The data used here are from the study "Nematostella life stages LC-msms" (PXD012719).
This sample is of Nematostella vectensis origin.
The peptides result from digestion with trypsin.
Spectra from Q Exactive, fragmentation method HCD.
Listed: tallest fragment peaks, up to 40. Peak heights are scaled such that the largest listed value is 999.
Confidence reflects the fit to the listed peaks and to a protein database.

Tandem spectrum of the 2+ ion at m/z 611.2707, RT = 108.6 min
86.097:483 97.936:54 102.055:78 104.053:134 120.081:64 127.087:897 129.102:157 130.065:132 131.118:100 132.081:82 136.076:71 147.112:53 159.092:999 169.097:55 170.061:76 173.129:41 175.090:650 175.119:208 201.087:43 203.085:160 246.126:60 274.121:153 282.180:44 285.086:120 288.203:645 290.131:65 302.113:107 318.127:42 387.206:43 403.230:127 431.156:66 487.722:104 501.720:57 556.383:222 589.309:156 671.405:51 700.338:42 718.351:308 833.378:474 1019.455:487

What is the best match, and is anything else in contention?
AMWDEWDLR
Confidence: secure

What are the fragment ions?
imm(W) at 159.092, a2 at 175.090, y2 at 288.203, y7 at 1019.455, imm(L/I) at 86.097, y6 at 833.378, y5 at 718.351, y1 at 175.119, b2 at 203.085, y4 at 589.309, imm(M) at 104.053, y3 at 403.230, int(WD) at 302.113, imm(E) at 102.055, int(WDE) at 431.156, int(MW-CO) at 290.131, y7-NH3^2+ at 501.720, y5-H2O at 700.338, int(MW) at 318.127

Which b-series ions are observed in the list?
b2.

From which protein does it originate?
EF-hand domain-containing protein (NEMVEDRAFT_v1g247152, A7SSK5), residues 57 to 65.